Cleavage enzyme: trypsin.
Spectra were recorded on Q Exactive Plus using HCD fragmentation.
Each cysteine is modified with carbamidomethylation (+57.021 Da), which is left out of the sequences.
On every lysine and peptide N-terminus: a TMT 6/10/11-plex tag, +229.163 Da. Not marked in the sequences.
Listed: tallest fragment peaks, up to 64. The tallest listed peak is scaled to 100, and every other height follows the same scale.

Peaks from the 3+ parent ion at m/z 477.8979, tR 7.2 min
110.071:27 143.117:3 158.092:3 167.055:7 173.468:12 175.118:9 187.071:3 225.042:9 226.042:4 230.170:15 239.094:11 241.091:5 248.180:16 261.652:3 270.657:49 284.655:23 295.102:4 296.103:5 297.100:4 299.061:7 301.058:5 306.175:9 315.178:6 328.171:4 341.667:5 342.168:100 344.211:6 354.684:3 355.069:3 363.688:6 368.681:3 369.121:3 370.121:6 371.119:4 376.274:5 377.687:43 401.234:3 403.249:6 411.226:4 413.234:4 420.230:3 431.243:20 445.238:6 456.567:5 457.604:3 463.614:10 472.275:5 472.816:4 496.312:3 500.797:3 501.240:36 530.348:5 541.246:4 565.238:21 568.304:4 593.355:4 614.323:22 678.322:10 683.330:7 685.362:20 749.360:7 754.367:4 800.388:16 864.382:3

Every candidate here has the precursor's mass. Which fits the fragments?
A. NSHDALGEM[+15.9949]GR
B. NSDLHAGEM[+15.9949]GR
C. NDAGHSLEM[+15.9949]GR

Answer: A (NSHDALGEM[+15.9949]GR).

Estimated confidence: near certain, 99%
Labelled peaks: [(175.12, "y1"), (565.24, "y5"), (678.32, "y6"), (749.36, "y7"), (864.38, "y8"), (344.21, "b1"), (431.24, "b2"), (568.30, "b3"), (284.66, "b3 2+"), (683.33, "b4"), (342.17, "b4 2+"), (754.37, "b5"), (377.69, "b5 2+"), (158.09, "y1-NH3"), (315.18, "y3-CH4SO"), (501.24, "y5-CH4SO"), (614.32, "y6-CH4SO"), (685.36, "y7-CH4SO"), (800.39, "y8-CH4SO"), (413.23, "b2-H2O"), (368.68, "b5-H2O 2+"), (403.25, "a2"), (456.57, "parent-CH4SO 3+"), (187.07, "int DA"), (110.07, "Imm-H"), (230.17, "cleaved tag")]